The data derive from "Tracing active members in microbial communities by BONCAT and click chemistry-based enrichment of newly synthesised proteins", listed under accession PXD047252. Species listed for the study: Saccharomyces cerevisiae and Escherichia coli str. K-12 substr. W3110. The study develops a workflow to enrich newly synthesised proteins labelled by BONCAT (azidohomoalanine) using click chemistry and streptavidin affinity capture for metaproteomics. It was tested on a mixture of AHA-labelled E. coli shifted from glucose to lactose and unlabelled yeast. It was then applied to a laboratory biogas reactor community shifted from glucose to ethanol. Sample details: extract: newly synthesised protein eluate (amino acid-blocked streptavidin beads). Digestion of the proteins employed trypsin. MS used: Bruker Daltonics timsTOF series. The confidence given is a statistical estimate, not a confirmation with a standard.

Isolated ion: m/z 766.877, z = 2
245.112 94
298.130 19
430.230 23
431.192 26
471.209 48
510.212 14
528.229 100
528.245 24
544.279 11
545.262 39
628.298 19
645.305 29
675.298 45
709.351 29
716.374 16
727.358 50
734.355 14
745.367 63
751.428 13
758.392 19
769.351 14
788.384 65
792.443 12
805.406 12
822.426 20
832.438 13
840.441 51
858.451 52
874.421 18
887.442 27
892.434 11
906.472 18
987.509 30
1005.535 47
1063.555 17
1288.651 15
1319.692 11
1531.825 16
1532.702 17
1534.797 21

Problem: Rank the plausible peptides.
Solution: STGIADTVLFGPEPE
How sure: 99%
Other possibilities: none

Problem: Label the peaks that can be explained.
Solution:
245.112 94 y2
298.130 19 none
430.230 23 b5
431.192 26 internal-FGPE
471.209 48 y4
510.212 14 y5-18
528.229 100 y5
528.245 24 none
544.279 11 none
545.262 39 b6
628.298 19 b7-18
645.305 29 none
675.298 45 y6
709.351 29 none
716.374 16 none
727.358 50 b8-18
734.355 14 none
745.367 63 b8
751.428 13 none
758.392 19 none
769.351 14 none
788.384 65 y7
792.443 12 none
805.406 12 none
822.426 20 none
832.438 13 none
840.441 51 b9-18
858.451 52 b9
874.421 18 none
887.442 27 y8
892.434 11 none
906.472 18 none
987.509 30 b10-18
1005.535 47 b10
1063.555 17 none
1288.651 15 b13
1319.692 11 none
1531.825 16 none
1532.702 17 none
1534.797 21 none

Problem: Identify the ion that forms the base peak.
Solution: The peak at m/z 528.229 comes from y5, that is, the last 5 residues (GPEPE), charge 1+.

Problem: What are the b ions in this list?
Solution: b5, b6, b8, b9, b10 and b13.

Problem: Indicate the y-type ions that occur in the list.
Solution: y2, y4, y5, y6, y7 and y8.